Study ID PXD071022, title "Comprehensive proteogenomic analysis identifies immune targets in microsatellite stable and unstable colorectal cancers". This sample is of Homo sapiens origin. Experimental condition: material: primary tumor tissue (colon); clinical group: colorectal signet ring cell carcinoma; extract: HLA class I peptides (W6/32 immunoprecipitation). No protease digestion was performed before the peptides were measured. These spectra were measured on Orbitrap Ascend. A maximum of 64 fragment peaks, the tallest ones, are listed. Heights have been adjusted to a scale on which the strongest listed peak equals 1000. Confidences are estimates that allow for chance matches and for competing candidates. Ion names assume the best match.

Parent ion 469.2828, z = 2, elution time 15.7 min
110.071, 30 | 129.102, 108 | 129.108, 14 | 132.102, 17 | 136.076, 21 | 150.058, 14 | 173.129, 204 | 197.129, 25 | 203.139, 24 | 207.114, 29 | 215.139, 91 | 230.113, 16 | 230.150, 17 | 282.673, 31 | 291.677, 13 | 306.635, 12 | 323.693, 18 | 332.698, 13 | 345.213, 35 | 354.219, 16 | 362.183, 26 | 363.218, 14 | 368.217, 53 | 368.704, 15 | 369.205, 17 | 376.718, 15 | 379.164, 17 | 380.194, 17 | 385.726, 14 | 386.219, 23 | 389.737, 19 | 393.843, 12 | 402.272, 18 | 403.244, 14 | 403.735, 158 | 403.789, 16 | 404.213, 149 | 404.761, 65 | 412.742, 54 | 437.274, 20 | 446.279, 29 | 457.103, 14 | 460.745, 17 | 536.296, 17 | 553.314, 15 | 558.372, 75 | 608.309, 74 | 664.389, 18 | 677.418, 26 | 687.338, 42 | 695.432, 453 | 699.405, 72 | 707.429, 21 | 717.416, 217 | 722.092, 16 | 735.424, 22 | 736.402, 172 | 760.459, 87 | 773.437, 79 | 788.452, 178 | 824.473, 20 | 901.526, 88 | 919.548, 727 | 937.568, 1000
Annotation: 132.102 (y1); 203.139 (y2); 402.272 (y4); 558.372 (y5); 695.432 (y6); 404.761 (y7^2); 380.194 (b3); 536.296 (b4); 664.389 (b5); 332.698 (b5^2); 735.424 (b6); 368.217 (b6^2); 403.735 (b7^2); 362.183 (b3-18); 323.693 (b5-18^2); 717.416 (b6-18); 788.452 (b7-18); 215.139 (a2); 707.429 (a6); 110.071 (imm H)
Assignment: ELHRKAAL (99%)
Modified residues: none
Molecular formula: C41H72N14O11
Share of listed intensity explained: 31%
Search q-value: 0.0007
Taxon: Homo sapiens
Order not shown by the fragments: none